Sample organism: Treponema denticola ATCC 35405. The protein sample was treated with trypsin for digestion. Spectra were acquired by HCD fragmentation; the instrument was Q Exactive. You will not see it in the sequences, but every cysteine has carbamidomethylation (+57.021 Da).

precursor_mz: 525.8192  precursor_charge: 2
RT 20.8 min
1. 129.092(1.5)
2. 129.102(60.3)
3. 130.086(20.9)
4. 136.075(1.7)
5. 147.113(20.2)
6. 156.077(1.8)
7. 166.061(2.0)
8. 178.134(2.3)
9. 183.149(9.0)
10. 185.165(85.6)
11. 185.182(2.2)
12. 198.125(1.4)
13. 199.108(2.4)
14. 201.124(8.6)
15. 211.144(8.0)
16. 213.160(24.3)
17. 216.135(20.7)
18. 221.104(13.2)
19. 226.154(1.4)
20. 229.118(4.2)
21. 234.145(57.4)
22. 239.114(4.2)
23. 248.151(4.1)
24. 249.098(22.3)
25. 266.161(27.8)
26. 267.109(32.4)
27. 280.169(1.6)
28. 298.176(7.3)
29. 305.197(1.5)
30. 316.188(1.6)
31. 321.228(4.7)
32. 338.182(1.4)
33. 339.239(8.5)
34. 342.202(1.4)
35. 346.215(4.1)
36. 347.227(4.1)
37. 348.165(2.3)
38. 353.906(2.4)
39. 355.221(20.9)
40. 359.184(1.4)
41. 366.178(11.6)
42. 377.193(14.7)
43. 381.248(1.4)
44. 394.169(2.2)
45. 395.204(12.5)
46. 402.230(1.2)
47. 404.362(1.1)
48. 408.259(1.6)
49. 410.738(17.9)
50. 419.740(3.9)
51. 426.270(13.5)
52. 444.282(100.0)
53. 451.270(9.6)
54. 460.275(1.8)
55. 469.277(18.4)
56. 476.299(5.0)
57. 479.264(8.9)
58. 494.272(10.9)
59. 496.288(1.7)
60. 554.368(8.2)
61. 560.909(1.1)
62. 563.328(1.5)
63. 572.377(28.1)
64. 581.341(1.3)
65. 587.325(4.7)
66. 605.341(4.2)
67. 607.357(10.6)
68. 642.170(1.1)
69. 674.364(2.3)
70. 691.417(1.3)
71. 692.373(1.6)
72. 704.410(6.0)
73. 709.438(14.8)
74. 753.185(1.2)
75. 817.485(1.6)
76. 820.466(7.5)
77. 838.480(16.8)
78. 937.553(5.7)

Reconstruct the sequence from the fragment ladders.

The neutral mass is 1049.624 Da for the 2+ precursor at m/z 525.8192.

We read the y series from the C-terminus, starting from water plus a proton (19.018):
y1 147.113: +128.095 = K
y2 234.145: +87.032 = S
y3 347.227: +113.082 = L/I
y4 444.282: +97.055 = P
y5 572.377: +128.095 = K
y6 709.438: +137.061 = H
y7 838.480: +129.042 = E
y8 937.553: +99.073 = V
The gap from the last y ion to the whole peptide (MH+) is 113.08, which corresponds to L/I

With a proton (1.007) as the starting point, the b ladder from the N-terminus reads:
b2 213.160: +212.153 = possibly L/I + V (order not shown)
b3 342.202: +129.042 = E
b4 479.264: +137.062 = H
b5 607.357: +128.093 = K
b6 704.410: +97.053 = P
Final b -> MH+ less water: 328.21 = a gap, not read here

It matches IVEHKPISK, which is 1049.623 Da by calculation. The masses do not tell L from I, so that choice is not read from the ladders.

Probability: 99%
Interpreted peaks: 444.282 y4, 185.165 a2, 129.102 y1-H2O, 234.145 y2, 267.109 int. EH, 572.377 y5, 266.161 int. HK, 213.160 b2, 249.098 int. EH-H2O, 355.221 y6++, 130.086 y1-NH3, 216.135 y2-H2O, 147.113 y1, 469.277 y8++, 410.738 y7-H2O++, 838.480 y7, 709.438 y6, 377.193 int. EHK-H2O, 426.270 y4-H2O, 395.204 int. EHK, 366.178 int. VEH, 494.272 int. VEHK, 607.357 b5, 451.270 a4, 183.149 int. PI-CO, 479.264 b4, 201.124 int. IS, 339.239 int. KPI, 554.368 y5-H2O, 211.144 int. PI, 820.466 y7-H2O, 298.176 int. PIS, 704.410 b6, 937.553 y8, 476.299 int. HKPI, 239.114 int. EH-CO, 229.118 int. VE, 346.215 y6-H2O++, 347.227 y3, 419.740 y7++, 348.165 int. VEH-H2O, 460.275 y8-H2O++, 226.154 int. KP, 342.202 b3